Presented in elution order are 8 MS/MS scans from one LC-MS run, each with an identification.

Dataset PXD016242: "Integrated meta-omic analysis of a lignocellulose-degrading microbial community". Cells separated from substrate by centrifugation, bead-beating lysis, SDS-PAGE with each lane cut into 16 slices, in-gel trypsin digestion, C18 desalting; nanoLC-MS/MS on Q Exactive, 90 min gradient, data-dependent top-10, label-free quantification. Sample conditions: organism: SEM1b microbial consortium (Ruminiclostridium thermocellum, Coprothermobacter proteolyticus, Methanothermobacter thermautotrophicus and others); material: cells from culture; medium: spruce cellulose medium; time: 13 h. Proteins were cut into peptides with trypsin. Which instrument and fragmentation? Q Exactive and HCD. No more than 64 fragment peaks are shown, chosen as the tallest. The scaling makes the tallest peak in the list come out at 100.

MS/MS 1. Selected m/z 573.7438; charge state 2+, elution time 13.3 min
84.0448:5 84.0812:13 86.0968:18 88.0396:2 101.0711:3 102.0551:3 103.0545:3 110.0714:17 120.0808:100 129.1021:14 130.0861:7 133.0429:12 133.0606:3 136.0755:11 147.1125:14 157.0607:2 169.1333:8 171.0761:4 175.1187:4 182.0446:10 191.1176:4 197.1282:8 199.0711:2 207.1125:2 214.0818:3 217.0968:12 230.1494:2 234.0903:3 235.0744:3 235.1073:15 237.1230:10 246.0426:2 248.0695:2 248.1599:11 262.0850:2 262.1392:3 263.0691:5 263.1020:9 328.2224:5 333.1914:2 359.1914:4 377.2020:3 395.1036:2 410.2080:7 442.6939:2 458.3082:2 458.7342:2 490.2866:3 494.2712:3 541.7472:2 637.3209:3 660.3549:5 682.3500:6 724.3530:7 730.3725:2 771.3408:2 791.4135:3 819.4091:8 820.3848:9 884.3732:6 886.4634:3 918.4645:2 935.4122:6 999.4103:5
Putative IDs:
* DM[Oxidation]LDDAHWK | high
Chemical formula: C49H71N13O17S
Species: Methanothermobacter thermautotrophicus
Identified fragments: y1 147.1125, y2 333.1914, y6 771.3408, b2 263.0691, y1-H2O 129.1021, y1-NH3 130.0861, b2-CH4SO 199.0711, a1 88.0396, a2 235.0744, p-CH4SO²⁺ 541.7472, K-NH3 immonium 84.0812, L/I immonium 86.0968, H immonium 110.0714

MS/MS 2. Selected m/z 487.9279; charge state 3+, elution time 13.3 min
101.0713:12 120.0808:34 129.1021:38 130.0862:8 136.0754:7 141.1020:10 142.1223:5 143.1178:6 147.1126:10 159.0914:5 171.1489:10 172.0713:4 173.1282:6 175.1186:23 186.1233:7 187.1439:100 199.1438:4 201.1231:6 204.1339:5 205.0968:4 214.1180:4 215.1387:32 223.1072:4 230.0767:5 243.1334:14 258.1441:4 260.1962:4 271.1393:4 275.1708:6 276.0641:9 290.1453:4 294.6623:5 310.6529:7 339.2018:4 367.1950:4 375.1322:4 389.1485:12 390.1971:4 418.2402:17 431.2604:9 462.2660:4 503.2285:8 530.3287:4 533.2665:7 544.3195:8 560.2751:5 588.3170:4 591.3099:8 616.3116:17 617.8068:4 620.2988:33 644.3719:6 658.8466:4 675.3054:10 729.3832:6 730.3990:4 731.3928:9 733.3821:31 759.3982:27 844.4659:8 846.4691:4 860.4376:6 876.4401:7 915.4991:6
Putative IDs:
* KVC[Carbamidomethyl]DIILSDKDR | very high
Chemical formula: C61H108N18O21S
Species: Acetivibrio thermocellus
Identified fragments: y1 175.1186, y2 290.1453, y3 418.2402, y4 533.2665, y5 620.2988, y5²⁺ 310.6529, y6 733.3821, y6²⁺ 367.1950, y7 846.4691, y10²⁺ 617.8068, b4 503.2285, b5 616.3116, a5 588.3170, p²⁺ 731.3928, VC[Carbamidomethyl]D internal 375.1322, C[Carbamidomethyl]DI internal 389.1485
Probably co-isolated: TIDNVGNIK/2 at m/z 487.27, with y1 147.1126, b2 215.1387, y2 260.1962, y4 431.2604, y5 530.3287, y6 644.3719, y7 759.3982

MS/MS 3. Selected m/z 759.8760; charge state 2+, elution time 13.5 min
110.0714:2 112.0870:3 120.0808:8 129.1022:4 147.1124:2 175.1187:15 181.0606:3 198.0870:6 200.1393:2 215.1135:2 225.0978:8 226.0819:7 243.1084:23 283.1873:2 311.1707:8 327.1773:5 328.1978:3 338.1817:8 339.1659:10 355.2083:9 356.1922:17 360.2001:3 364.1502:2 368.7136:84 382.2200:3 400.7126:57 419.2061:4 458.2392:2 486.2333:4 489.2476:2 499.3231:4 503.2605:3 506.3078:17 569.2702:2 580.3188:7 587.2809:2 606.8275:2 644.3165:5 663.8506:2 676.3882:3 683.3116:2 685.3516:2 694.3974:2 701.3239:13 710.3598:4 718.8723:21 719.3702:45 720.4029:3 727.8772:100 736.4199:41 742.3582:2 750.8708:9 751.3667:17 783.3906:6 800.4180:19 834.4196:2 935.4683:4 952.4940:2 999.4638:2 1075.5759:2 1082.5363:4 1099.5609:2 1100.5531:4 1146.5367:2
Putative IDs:
* QNIFTDPQRPM[Oxidation]R | very high
Chemical formula: C64H103N21O20S
Species: Tepidanaerobacter acetatoxydans
Identified fragments: y1 175.1187, y3 419.2061, y6 800.4180, y6²⁺ 400.7126, b2 243.1084, b3 356.1922, b4 503.2605, b9 1100.5531, y3-CH4SO 355.2083, y6-CH4SO 736.4199, y6-NH3 783.3906, y6-CH4SO²⁺ 368.7136, y8-CH4SO 952.4940, y8-NH3 999.4638, y9-CH4SO 1099.5609, y9-NH3 1146.5367, b2-H2O 225.0978, b2-NH3 226.0819, b3-H2O 338.1817, b3-NH3 339.1659, b4-NH3 486.2333, b5-NH3 587.2809, b6-H2O 701.3239, b9-H2O 1082.5363, a2 215.1135, a3 328.1978, p-CH4SO²⁺ 727.8772, p-H2O²⁺ 750.8708, p-NH3²⁺ 751.3667, FTD internal 364.1502, PQR internal 382.2200, R-NH3 immonium 112.0870, F immonium 120.0808

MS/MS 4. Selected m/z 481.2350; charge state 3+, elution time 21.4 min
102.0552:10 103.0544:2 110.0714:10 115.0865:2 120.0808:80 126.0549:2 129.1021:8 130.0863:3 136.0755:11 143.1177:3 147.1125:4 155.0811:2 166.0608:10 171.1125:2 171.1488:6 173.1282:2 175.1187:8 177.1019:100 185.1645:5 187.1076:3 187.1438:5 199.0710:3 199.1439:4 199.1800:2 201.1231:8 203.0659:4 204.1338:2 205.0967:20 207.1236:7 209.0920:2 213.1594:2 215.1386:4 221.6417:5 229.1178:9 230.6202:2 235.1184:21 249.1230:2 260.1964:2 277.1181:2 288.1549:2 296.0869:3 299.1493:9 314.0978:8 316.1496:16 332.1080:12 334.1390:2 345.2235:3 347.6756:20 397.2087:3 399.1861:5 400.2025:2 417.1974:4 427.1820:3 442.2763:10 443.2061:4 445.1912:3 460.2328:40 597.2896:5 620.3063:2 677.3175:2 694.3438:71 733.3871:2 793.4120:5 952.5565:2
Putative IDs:
* GFESDLVPHPMGR | very high
Chemical formula: C63H96N18O19S
Species: Coprothermobacter proteolyticus
Identified fragments: y1 175.1187, y4 460.2328, y4²⁺ 230.6202, y5 597.2896, y5²⁺ 299.1493, y6 694.3438, y6²⁺ 347.6756, y7 793.4120, y7²⁺ 397.2087, b2 205.0967, b3 334.1390, y4-NH3 443.2061, y6-NH3 677.3175, a2 177.1019, LV-CO internal 185.1645, DL-CO internal 201.1231, SD internal 203.0659, PH-CO internal 207.1236, LV internal 213.1594, DL internal 229.1178, PH internal 235.1184, FE-CO internal 249.1230, FE internal 277.1181, ESD-H2O internal 314.0978, SDL internal 316.1496, ESD internal 332.1080, ESDL internal 445.1912, E immonium 102.0552, H immonium 110.0714, F immonium 120.0808

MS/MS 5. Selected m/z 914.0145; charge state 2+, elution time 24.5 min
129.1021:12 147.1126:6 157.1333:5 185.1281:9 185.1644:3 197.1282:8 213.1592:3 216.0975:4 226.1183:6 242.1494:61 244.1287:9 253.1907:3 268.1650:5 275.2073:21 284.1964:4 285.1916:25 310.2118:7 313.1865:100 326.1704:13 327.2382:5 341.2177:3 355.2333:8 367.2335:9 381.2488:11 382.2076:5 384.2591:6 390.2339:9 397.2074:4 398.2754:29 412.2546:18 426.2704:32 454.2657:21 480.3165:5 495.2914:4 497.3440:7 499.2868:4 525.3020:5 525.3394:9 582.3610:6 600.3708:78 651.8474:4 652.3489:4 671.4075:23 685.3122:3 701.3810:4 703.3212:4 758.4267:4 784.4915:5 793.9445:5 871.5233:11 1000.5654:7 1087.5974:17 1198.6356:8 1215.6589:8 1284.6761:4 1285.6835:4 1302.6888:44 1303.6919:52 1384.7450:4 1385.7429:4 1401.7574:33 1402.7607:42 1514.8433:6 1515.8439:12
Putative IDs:
* AGLAIVSQSESLAPLDKK | very high
Chemical formula: C80H139N21O27
Species: Coprothermobacter proteolyticus
Identified fragments: y1 147.1126, y2 275.2073, y3 390.2339, y5 600.3708, y6 671.4075, y7 784.4915, y8 871.5233, y9 1000.5654, y10 1087.5974, y11 1215.6589, y12 1302.6888, y12²⁺ 651.8474, y13 1401.7574, y13²⁺ 701.3810, y14 1514.8433, b3 242.1494, b4 313.1865, b5 426.2704, b6 525.3394, y1-H2O 129.1021, y5-H2O 582.3610, y11-NH3 1198.6356, y12-H2O 1284.6761, a4 285.1916, a5 398.2754, a6 497.3440, LA-CO internal 157.1333, LA internal 185.1281, IV-CO internal 185.1644, IV internal 213.1592, SQ internal 216.0975, DK internal 244.1287, AIV internal 284.1964, PLD internal 326.1704, GLAI internal 355.2333, APLD internal 397.2074, PLDK internal 454.2657, y12²⁺ M+1 652.3489, y12-H2O M+1 1285.6835, y12 M+1 1303.6919, y13 M+1 1402.7607

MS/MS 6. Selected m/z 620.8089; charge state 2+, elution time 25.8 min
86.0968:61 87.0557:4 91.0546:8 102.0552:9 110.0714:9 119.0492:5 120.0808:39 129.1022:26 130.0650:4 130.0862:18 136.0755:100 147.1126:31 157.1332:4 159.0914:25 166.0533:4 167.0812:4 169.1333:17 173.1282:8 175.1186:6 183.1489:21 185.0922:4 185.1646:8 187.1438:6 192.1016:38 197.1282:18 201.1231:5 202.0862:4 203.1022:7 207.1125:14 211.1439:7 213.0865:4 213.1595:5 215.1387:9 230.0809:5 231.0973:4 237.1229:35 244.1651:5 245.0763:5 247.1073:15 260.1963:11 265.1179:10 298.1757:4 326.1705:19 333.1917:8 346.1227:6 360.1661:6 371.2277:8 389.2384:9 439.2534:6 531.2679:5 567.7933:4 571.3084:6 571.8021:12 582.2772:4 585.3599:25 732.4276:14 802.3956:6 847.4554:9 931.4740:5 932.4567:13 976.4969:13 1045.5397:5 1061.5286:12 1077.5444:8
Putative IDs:
* YTEDFPVELK | very high
Chemical formula: C58H85N11O19
Species: Methanothermobacter thermautotrophicus
Identified fragments: y1 147.1126, y2 260.1963, y3 389.2384, y5 585.3599, y6 732.4276, y7 847.4554, y8 976.4969, y9 1077.5444, b2 265.1179, y1-H2O 129.1022, y1-NH3 130.0862, y3-H2O 371.2277, b2-H2O 247.1073, a2 237.1229, PV-CO internal 169.1333, PV internal 197.1282, TE-CO internal 203.1022, TE-H2O internal 213.0865, TE internal 231.0973, ED internal 245.0763, PVE internal 326.1705, TED internal 346.1227, PVEL internal 439.2534, L/I immonium 86.0968, E immonium 102.0552, F immonium 120.0808, Y immonium 136.0755

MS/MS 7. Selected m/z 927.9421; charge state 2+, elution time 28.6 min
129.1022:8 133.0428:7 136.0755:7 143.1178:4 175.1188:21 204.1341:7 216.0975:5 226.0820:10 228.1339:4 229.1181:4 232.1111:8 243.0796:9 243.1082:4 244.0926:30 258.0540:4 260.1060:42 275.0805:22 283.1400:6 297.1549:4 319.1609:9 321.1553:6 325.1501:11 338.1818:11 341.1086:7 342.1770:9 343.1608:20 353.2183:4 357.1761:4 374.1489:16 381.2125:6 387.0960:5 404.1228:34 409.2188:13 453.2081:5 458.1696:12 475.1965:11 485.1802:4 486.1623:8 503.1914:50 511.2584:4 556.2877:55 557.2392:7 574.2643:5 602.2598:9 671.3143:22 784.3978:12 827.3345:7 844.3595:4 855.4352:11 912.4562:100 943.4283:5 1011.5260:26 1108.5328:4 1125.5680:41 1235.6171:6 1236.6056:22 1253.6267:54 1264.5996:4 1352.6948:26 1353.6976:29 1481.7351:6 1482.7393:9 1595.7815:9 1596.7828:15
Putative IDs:
* VC[Carbamidomethyl]NEVQNVGAIDFAYR | very high
Chemical formula: C80H123N23O26S
Species: Acetivibrio thermocellus
Identified fragments: y1 175.1188, y2 338.1818, y3 409.2188, y4 556.2877, y5 671.3143, y6 784.3978, y7 855.4352, y8 912.4562, y9 1011.5260, y10 1125.5680, y11 1253.6267, y12 1352.6948, y13 1481.7351, y14 1595.7815, b2 260.1060, b3 374.1489, b4 503.1914, b5 602.2598, b7 844.3595, b8 943.4283, y2-NH3 321.1553, y10-NH3 1108.5328, y11-H2O 1235.6171, y11-NH3 1236.6056, b4-H2O 485.1802, b4-NH3 486.1623, b7-NH3 827.3345, a2 232.1111, a4 475.1965, a5 574.2643, NE-CO internal 216.0975, NE-H2O internal 226.0820, VQ internal 228.1339, EV internal 229.1181, QN internal 243.1082, NE internal 244.0926, C[Carbamidomethyl]N internal 275.0805, NEV-H2O internal 325.1501, VQN internal 342.1770, NEV internal 343.1608, EVQ internal 357.1761, C[Carbamidomethyl]NE internal 404.1228, C(cam) immonium 133.0428, Y immonium 136.0755, y12 M+1 1353.6976, y13 M+1 1482.7393, y14 M+1 1596.7828

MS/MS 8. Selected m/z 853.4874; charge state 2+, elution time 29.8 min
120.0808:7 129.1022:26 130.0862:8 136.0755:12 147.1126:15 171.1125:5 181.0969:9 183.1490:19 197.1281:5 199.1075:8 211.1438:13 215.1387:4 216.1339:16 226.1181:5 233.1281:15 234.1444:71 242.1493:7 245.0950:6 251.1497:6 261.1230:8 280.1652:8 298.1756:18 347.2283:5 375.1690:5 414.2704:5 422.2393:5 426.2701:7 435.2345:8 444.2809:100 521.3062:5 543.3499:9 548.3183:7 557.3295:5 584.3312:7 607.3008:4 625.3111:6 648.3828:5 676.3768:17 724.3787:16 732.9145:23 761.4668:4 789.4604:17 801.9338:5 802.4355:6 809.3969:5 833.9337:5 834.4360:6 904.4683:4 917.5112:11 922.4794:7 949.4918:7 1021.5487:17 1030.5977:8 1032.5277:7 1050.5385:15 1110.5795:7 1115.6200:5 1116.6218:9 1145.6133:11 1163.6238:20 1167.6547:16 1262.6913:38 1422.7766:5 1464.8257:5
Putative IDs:
* AGLPTVHIC[Carbamidomethyl]TIVPISK | very high
Chemical formula: C77H132N20O21S
Species: Coprothermobacter proteolyticus
Identified fragments: y1 147.1126, y2 234.1444, y3 347.2283, y4 444.2809, y5 543.3499, y8 917.5112, y9 1030.5977, y10 1167.6547, y10²⁺ 584.3312, y13 1464.8257, y13²⁺ 732.9145, b3 242.1493, b7 676.3768, b8 789.4604, b9 949.4918, b10 1050.5385, b11 1163.6238, b12 1262.6913, y1-H2O 129.1022, y1-NH3 130.0862, y2-H2O 216.1339, y4-H2O 426.2701, b5-H2O 422.2393, b6-H2O 521.3062, b10-H2O 1032.5277, b11-H2O 1145.6133, a7 648.3828, a8 761.4668, GL internal 171.1125, PT-H2O internal 181.0969, LP-CO internal 183.1490, VP internal 197.1281, PT internal 199.1075, LP internal 211.1438, TI internal 215.1387, HI internal 251.1497, PTV-H2O internal 280.1652, PTV internal 298.1756, IC[Carbamidomethyl]T internal 375.1690, PTVH internal 435.2345, PTVHI internal 548.3183